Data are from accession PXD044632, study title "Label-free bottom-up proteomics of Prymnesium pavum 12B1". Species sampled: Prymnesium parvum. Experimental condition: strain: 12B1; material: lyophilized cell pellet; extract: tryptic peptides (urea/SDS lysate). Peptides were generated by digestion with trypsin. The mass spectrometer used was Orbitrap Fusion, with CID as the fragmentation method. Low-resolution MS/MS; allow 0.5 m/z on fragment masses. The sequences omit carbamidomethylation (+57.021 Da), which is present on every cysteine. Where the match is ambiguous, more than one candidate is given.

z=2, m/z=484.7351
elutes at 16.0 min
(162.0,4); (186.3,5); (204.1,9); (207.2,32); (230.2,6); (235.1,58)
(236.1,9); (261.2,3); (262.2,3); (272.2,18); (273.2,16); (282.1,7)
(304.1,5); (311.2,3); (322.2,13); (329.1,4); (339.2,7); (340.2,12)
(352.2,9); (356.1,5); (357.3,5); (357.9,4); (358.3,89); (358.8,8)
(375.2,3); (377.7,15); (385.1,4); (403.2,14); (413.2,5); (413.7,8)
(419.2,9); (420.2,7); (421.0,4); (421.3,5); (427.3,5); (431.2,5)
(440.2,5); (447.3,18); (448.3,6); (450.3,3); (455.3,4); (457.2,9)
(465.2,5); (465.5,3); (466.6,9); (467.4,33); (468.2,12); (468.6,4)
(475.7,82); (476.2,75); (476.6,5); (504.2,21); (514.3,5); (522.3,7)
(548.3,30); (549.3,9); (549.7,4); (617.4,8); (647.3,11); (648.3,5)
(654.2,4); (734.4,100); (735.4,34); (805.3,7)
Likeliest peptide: YASVTGNEK (99%)
Chemical formula: C41H65N11O16
Monoisotopic mass: 967.4611 Da
Precursor error: -5.6 ppm
Explained intensity: 48%
From protein: Ycf49-like protein (AB1Y20_005894, A0AB34J3F6)
Species: Prymnesium parvum
Observed mass: 967.456 Da
Residues whose order the peaks leave open: Y1-A2, G6-K9
Identified fragments: 207.2 a2, 235.1 b2, 304.1 b3-H2O, 322.2 b3, 403.2 b4-H2O or y8^2, 447.3 y4, 448.3 y4 isotope, 475.7 precursor-H2O^2, 504.2 b5-H2O, 522.3 b5, 548.3 y5, 549.3 y5 isotope, 647.3 y6, 648.3 y6 isotope, 734.4 y7, 735.4 y7 isotope